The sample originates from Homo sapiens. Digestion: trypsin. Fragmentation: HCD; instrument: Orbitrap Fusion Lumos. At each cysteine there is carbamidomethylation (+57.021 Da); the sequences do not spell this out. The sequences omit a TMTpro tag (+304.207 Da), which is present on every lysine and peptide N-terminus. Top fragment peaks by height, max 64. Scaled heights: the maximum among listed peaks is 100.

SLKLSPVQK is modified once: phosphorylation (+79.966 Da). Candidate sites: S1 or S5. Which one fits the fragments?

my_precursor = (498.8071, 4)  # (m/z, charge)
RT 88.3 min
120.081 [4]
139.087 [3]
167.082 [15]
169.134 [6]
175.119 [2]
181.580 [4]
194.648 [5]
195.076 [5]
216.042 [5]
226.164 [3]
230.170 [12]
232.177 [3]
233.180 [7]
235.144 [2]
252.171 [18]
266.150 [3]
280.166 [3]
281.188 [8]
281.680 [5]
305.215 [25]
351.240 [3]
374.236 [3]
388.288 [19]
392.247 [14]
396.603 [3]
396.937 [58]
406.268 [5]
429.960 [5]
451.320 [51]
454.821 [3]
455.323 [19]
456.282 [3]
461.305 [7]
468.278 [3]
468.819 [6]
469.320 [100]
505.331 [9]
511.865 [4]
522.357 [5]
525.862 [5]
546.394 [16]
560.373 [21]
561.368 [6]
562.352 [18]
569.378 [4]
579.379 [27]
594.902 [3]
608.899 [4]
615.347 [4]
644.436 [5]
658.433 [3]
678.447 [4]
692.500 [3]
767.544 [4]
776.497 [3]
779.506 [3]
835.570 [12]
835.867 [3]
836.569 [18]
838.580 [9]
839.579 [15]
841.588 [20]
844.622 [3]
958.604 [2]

Modification site S5, peptide SLKLS[Phospho]PVQK. b1 at 392.247, b3(2+) at 469.320 and b2 at 505.331 can be matched with the modification on S5, but not with it on S1.

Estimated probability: 99%
Annotated peaks:
- b3(2+), 469.320
- y1, 451.320
- y2, 579.379
- whole tag, 305.215
- b5-H3PO4(2+), 560.373
- y2-NH3, 562.352
- b1, 392.247
- b2, 505.331
- y2-H2O, 561.368
- b4(2+), 525.862
- y2-NH3(2+), 281.680
- b6-H3PO4(2+), 608.899
- y3, 678.447
- b7-H3PO4(2+), 658.433
- y1(2+), 226.164